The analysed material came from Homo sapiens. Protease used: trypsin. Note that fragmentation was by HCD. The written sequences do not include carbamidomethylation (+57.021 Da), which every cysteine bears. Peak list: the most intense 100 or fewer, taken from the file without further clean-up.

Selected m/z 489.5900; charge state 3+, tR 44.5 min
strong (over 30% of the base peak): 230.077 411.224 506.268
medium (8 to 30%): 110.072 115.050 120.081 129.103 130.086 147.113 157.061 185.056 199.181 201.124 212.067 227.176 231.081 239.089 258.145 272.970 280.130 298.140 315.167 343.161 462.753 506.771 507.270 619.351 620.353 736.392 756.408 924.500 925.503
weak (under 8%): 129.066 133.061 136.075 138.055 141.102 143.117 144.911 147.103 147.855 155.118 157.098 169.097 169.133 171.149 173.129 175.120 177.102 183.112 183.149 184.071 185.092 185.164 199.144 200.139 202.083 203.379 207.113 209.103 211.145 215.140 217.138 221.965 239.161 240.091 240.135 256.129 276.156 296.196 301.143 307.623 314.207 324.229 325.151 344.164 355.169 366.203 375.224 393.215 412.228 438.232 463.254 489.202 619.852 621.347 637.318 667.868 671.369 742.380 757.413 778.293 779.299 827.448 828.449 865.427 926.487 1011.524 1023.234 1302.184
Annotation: b2 = 230.077 | y4 = 506.268 | b3 = 343.161 | internal LL-CO = 199.181 | y5 = 619.351 | y1 = 147.113 | y8 = 924.500 | y6 = 756.408 | y1-H2O = 129.103 | b2-H2O = 212.067 | y8 13C = 925.503 | y8^2 = 462.753 | y5 13C = 620.353 | a3 = 315.167 | y1-NH3 = 130.086 | internal LS = 201.124 | y4 13C = 507.270 | internal LL = 227.176 | y2-H2O = 258.145 | H immonium = 110.072 | b2 13C = 231.081 | internal LS-CO = 173.129 | internal SP = 185.092 | y2 = 276.156 | y6 13C = 757.413 | y9 = 1011.524 | internal SP-CO = 157.098 | b3-H2O = 325.151 | y7 = 827.448 | internal PA-CO = 141.102 | b3 13C = 344.164 | a2 = 202.083 | internal LLS = 314.207 | y8^2 13C = 463.254 | internal PA = 169.097 | y3 = 375.224 | internal SPA = 256.129 | y7 13C = 828.449 | y12-H2O^2 = 667.868 | internal LLS-H2O = 296.196 | b4-H2O = 438.232 | internal AH = 209.103 | internal LS-H2O = 183.112
Best match: NN(deam)LLSPAHIMVEK
Estimated confidence: 0.55
Lower-ranked matches: N(deam)NLLSPAHIMVEK - 0.35
The fragments leave the site open.
Protein match: RCC1 and BTB domain-containing protein 1 (RCBTB1, Q8NDN9)